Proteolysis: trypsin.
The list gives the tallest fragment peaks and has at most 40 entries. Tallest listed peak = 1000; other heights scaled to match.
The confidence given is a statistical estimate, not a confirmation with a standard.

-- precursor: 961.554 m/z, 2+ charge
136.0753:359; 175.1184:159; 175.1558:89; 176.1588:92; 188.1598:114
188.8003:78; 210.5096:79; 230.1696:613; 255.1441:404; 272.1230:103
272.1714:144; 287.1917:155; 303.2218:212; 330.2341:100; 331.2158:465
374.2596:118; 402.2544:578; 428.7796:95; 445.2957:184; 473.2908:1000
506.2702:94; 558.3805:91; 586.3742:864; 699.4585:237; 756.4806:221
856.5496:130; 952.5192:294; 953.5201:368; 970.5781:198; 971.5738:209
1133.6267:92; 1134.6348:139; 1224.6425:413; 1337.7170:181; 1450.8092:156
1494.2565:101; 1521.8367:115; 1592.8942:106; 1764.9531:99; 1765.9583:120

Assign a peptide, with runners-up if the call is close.
1. (+229.16)-TAALIGVDYLAVSFPR: high

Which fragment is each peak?
175.1184 y1
272.1714 y2
506.2702 y4
952.5192 y8
331.2158 b1
402.2544 b2
473.2908 b3
586.3742 b4
699.4585 b5
756.4806 b6
970.5781 b8
1133.6267 b9
255.1441 y2-NH3
303.2218 a1
374.2596 a2
445.2957 a3
558.3805 a4
272.1230 GVD internal
136.0753 imm. Y
230.1696 cleaved tag
971.5738 b8 isotope

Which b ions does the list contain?
b1, b2, b3, b4, b5, b6, b8 and b9.